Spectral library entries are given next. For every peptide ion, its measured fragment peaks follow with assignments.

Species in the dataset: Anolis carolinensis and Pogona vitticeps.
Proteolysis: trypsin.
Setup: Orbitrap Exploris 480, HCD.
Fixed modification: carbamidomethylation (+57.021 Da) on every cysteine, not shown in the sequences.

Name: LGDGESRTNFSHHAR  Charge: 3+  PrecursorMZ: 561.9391
110.072  579 [immonium H]
120.081  280 [immonium F]
129.103  439
143.118  662 [a2]
171.114  832 [b2]
175.120  858 [y1]
226.089  246
226.117  253
246.156  197 [y2]
257.136  588
260.642  194 [y4²⁺]
266.114  191
286.142  225 [b3]
339.169  197
383.219  574 [y3]
432.228  216
433.728  323
466.892  451 [y12³⁺]
505.241  349 [y13³⁺]
520.276  513 [y4]
524.242  327 [y14³⁺]
540.288  616
543.264  694
544.239  1442
553.279  364
606.805  1480 [y10²⁺]
641.337  388
671.326  225 [y11²⁺]
690.828  222 [y12-H2O²⁺]
691.319  425 [y12-NH3²⁺]
691.831  241
699.837  4037 [y12²⁺]
746.358  216
748.840  527 [y13-NH3²⁺]
757.351  2597 [y13²⁺]
776.859  663 [y14-H2O²⁺]
777.345  1396 [y14-NH3²⁺]
785.862  9999 [y14²⁺]
866.449  886
867.466  247
ID confidence: 99%